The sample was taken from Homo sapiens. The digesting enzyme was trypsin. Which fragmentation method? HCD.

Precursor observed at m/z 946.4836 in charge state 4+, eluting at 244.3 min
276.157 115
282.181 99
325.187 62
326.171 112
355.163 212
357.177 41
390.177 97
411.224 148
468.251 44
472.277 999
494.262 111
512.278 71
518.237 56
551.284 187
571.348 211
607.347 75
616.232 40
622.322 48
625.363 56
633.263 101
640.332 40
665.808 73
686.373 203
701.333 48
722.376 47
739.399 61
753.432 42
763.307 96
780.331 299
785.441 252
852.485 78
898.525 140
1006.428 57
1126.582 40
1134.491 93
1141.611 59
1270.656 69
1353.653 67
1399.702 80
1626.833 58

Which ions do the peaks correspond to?
y2 (276.16), int. ALP (282.18), int. PVE (326.17), int. PEQ (355.16), int. NLE (357.18), b3 (390.18), int. PALE (411.22), y4 (472.28), b4 (518.24), y5 (571.35), b5-NH3 (616.23), b5 (633.26), int. PEQLTA (640.33), y6 (686.37), b6-NH3 (763.31), b6 (780.33), y7 (785.44), y8 (898.53), b8 (1006.43), b9 (1134.49), y10 (1141.61), y11 (1270.66), y12 (1399.70), y14 (1626.83)

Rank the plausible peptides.
NQFQDFPEQLTALPALETINLEENEIVDVPVEK, 99%

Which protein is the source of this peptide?
Leucine-rich repeat-containing protein 20 (LRRC20, Q8TCA0), residues 107 to 139.